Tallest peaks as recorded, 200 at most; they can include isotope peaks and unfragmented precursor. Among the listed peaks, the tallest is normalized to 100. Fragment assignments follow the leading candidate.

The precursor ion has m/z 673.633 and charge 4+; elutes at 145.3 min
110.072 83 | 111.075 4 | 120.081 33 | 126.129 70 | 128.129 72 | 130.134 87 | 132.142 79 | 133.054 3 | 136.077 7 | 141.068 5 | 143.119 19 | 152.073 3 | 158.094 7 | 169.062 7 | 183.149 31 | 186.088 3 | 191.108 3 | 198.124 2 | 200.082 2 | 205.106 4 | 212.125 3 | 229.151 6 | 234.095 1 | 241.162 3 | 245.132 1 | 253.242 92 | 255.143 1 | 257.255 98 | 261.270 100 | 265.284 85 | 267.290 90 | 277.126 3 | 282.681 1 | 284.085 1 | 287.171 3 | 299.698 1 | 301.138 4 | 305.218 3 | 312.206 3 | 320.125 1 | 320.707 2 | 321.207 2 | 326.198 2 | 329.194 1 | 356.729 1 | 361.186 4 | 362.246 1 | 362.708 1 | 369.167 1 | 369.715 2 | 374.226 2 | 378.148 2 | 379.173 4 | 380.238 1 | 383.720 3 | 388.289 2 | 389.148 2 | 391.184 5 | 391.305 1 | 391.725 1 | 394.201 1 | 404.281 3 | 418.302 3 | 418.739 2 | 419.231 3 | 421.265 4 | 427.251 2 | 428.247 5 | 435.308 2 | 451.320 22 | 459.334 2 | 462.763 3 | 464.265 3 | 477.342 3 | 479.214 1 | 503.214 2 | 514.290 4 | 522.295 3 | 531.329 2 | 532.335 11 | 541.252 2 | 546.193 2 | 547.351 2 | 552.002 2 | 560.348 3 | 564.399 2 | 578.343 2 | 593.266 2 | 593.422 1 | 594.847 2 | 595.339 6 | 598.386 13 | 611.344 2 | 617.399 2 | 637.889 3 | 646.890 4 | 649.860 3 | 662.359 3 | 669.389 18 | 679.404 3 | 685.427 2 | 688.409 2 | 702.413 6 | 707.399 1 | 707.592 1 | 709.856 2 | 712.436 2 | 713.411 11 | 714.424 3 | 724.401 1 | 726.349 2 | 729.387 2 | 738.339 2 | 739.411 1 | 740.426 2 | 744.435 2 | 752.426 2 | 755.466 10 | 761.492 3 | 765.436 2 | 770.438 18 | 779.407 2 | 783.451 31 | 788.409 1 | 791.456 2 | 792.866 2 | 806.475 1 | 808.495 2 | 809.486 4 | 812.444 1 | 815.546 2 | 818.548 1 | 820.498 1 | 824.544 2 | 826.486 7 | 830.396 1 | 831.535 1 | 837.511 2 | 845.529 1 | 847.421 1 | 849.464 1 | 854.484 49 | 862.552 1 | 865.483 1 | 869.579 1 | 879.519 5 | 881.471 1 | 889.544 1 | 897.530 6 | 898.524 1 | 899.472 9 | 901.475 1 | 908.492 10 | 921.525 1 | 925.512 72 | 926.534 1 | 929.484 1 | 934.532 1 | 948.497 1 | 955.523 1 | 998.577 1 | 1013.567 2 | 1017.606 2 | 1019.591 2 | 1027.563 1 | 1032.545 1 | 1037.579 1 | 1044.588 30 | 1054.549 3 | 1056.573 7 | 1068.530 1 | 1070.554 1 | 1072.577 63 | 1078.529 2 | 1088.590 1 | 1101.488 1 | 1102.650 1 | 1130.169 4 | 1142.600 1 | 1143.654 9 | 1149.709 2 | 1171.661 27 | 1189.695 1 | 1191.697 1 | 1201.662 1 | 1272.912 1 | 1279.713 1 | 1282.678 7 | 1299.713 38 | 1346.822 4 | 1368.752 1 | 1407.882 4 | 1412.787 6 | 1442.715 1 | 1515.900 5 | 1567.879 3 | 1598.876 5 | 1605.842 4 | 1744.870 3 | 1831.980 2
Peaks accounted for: imm(H) at 110.072, imm(H) isotope at 111.075, imm(F) at 120.081, reporter at 126.129, reporter at 128.129, reporter at 130.134, reporter at 132.142, y(2)^2 at 299.698, GDF internal at 320.125, b(3)-H2O^2 at 326.198, b(1) at 418.302, b(5)-H2O^2 at 418.739, b(5)-NH3^2 at 419.231, y(1) at 451.320, b(2) at 532.335, y(2) at 598.386, b(3) at 669.389, y(3) at 713.411, y(4)-H2O at 752.426, b(4)-H2O at 765.436, y(4) at 770.438, b(4) at 783.451, a(5) at 826.486, b(5) at 854.484, y(5)-H2O at 881.471, y(5) at 899.472, b(6)-NH3 at 908.492, b(6) at 925.512, a(7) at 1044.588, b(7) at 1072.577, a(8) at 1143.654, b(8) at 1171.661, y(9) at 1279.713, b(9)-NH3 at 1282.678, b(9) at 1299.713, b(10) at 1412.787
Rank 1: (+304.21)-LNHNAAFVQIPIGLEGDFK(+304.21)
Confidence: confident
Modifications: a TMTpro tag on the N-terminus and a TMTpro tag on K19; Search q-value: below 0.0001; Protein match: Elongation factor G, mitochondrial (Gfm1, G3I518); Protein positions: 195-213; Protein's organism: Cricetulus griseus; Observed mass: 2690.503 Da; Order taken from the database: P11-L14

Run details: Source species: Cricetulus griseus. Recorded for this sample: run type: fraction series; strain: CHO-K1 GS; material: cells; extract: tryptic peptides, high pH reversed-phase fraction; fraction: fraction 4. Protein cleavage by trypsin. Tandem mass spectra were obtained on timsTOF Pro.